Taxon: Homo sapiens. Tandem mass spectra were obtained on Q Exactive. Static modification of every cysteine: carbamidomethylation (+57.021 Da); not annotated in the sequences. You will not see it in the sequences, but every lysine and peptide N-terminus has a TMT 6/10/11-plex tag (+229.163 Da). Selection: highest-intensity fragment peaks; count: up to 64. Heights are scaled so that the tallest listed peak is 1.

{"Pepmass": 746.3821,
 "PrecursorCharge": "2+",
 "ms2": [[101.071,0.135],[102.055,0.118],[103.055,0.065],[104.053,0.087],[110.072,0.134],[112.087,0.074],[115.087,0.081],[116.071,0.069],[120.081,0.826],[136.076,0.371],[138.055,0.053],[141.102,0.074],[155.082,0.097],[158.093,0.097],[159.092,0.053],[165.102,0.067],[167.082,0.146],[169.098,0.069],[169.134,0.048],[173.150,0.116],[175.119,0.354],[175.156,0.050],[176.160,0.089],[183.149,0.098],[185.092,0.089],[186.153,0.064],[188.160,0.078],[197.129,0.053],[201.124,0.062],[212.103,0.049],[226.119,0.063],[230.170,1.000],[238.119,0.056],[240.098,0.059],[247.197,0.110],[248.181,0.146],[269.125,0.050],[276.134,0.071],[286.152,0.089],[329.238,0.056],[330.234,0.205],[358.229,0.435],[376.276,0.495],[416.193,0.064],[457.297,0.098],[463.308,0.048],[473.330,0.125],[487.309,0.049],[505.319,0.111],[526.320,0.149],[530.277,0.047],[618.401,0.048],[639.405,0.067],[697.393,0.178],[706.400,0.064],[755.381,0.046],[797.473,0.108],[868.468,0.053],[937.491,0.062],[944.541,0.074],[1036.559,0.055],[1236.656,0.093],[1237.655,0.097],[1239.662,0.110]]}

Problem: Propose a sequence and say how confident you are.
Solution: QVS[+79.9663]ITGFFQR, 99%

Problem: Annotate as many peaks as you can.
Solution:
175.119,y1
755.381,y6
868.468,y7
358.229,b1
457.297,b2
158.093,y1-NH3
286.152,y2-NH3
937.491,y8-H3PO4
1036.559,y9-H3PO4
526.320,b3-H3PO4
639.405,b4-H3PO4
797.473,b6-H3PO4
944.541,b7-H3PO4
330.234,a1
697.393,parent-H3PO4++
101.071,Imm-Q
112.087,Imm-R-NH3
120.081,Imm-F
230.170,whole tag